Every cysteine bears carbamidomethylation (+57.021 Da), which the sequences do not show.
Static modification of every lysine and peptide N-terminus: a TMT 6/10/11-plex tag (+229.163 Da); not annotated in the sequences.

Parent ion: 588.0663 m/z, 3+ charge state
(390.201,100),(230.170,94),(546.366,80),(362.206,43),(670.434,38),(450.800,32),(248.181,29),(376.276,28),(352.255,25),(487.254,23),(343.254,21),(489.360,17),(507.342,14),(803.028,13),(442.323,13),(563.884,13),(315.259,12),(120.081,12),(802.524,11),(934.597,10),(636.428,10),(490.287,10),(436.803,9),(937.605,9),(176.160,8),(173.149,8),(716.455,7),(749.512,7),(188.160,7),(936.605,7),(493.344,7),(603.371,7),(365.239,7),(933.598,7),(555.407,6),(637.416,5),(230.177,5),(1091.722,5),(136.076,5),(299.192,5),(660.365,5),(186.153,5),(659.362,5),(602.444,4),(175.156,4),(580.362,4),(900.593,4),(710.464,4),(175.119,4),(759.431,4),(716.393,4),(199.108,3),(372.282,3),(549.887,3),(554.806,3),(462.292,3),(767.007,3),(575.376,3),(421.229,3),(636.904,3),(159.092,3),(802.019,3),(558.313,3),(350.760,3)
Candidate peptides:
1) LKAEILFLK [confident]
Modifications: only the fixed ones | Precursor error: +1.9 ppm | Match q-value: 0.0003 | Precursor neutral mass: 1761.177 Da | Order not fixed by the main ion series: A3-E4
Marked peaks: 120.081 [imm. F]; 230.170 [cleaved tag]; 315.259 [a1]; 343.254 [b1]; 350.760 [b2^2]; 376.276 [y1]; 450.800 [b4^2]; 489.360 [y2]; 507.342 [b5^2]; 563.884 [b6^2]; 636.428 [y3]; 637.416 [b7^2]; 710.464 [y8^2]; 749.512 [y4]; 900.593 [b4]

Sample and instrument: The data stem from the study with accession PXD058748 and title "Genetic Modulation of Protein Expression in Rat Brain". The sample is from Rattus norvegicus. The sample: material: whole brain. Proteolytic enzyme: trypsin. The spectra come from Orbitrap Fusion, and fragmentation was by HCD.